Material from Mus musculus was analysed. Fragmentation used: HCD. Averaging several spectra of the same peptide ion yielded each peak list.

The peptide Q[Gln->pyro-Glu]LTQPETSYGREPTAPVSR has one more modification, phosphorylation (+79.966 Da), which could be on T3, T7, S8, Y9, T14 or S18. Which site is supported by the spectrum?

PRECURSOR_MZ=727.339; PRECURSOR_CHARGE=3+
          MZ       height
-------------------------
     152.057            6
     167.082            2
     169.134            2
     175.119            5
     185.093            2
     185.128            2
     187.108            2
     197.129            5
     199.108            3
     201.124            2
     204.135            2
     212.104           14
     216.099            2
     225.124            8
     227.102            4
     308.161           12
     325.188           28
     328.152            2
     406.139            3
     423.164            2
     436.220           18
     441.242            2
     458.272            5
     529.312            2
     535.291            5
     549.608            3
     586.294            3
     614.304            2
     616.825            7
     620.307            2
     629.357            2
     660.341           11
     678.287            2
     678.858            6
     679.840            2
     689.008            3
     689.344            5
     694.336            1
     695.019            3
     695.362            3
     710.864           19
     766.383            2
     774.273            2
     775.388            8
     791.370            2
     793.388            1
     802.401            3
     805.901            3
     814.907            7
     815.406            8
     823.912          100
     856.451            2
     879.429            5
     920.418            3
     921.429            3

A fit to y13++ at 710.864, y14++ at 775.388 and y15++ at 823.912 is obtained with T3 and not with T7. The evidence from y12++ at 660.341, y13++ at 710.864 and y15++ at 823.912 fits T3 and not S8. y12++ at 660.341, y13++ at 710.864 and y15++ at 823.912 will fit T3 but will not fit Y9. The position is T3, as in Q[Gln->pyro-Glu]LT[Phospho]QPETSYGREPTAPVSR.

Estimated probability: 0.99
Matched peaks:
823.91 y15++
710.86 y13++
436.22 b4-H3PO4
308.16 b3-H3PO4
660.34 y12++
815.41 y15-NH3++
775.39 y14++
225.12 b2
814.91 y15-H2O++
616.83 y11++
879.43 y16-NH3++
197.13 a2
175.12 y1
535.29 y10++
458.27 y4
227.10 internal PE
406.14 b3
199.11 internal PT
766.38 y14-H2O++
529.31 y5
441.24 y4-NH3
856.45 y8
423.16 internal LT[Phospho]Q
187.11 internal VS
328.15 internal PET